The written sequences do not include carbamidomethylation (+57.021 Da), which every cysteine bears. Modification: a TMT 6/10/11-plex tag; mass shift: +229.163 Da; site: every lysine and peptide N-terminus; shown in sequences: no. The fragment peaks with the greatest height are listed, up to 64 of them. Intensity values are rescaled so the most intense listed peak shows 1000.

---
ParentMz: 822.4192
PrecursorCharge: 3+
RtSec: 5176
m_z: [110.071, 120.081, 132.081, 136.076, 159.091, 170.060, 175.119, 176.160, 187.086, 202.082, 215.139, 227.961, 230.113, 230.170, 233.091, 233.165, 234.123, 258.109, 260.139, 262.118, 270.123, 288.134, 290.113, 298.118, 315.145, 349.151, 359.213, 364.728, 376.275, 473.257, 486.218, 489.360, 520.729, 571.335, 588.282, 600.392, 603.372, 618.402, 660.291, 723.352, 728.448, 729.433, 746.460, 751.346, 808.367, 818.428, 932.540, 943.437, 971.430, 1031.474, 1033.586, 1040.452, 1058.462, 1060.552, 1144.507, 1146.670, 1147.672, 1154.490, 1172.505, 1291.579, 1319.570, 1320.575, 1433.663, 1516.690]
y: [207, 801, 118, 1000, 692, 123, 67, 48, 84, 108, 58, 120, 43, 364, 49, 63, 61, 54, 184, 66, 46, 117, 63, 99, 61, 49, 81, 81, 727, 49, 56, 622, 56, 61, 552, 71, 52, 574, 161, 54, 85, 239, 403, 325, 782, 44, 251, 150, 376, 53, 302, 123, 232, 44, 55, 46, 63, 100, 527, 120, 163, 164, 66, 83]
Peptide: ENDYGYSNFITWQELK [99%]
PTMs: only the fixed ones | Calculated mass: 2464.2316 Da | Precursor error: +1.7 ppm | Matched intensity: 87% | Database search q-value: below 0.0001 | Protein match: Ubiquitin carboxyl-terminal hydrolase 7 (Usp7, Q9VYQ8) | Stretches of unproven order: none
Marked peaks: imm F at 120.081, imm Y at 136.076, imm W at 159.091, int(SN) at 202.082, int(IT) at 215.139, int(QE-CO) at 230.113, cleaved tag at 230.170, int(NF-CO) at 234.123, int(QE) at 258.109, int(TW-CO) at 260.139, int(NF) at 262.118, int(TW-H2O) at 270.123, int(TW) at 288.134, int(WQ) at 315.145, int(SNF) at 349.151, b1 at 359.213, y4-H2O^2+ at 364.728, y1 at 376.275, b2 at 473.257, y2 at 489.360, b3 at 588.282, y3-H2O at 600.392, y3 at 618.402, a4 at 723.352, y4-H2O at 728.448, y4-NH3 at 729.433, y4 at 746.460, b4 at 751.346, b5 at 808.367, y5 at 932.540, a6 at 943.437, b6 at 971.430, y6 at 1033.586, b7-H2O at 1040.452, b7 at 1058.462, a8 at 1144.507, y7 at 1146.670, y7 M+1 at 1147.672, b8-H2O at 1154.490, b8 at 1172.505, a9 at 1291.579, b9 at 1319.570, b9 M+1 at 1320.575, b11-NH3 at 1516.690

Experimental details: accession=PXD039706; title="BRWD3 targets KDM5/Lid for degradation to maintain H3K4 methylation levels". Sample organism: Drosophila melanogaster. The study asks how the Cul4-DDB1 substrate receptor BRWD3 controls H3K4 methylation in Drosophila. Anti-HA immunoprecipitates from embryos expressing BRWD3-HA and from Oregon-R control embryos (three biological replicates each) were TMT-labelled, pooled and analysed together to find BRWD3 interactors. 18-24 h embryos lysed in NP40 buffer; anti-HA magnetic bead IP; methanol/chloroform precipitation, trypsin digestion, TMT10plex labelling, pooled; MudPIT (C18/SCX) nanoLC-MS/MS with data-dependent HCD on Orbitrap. Recorded for this sample: material: embryos; time: 18-24 h after egg laying; extract: anti-HA immunoprecipitation; mixed conditions: BRWD3-HA IP and Oregon-R control IP, 3 replicates each. Digestion of the proteins employed trypsin. Setup: Orbitrap Fusion, HCD.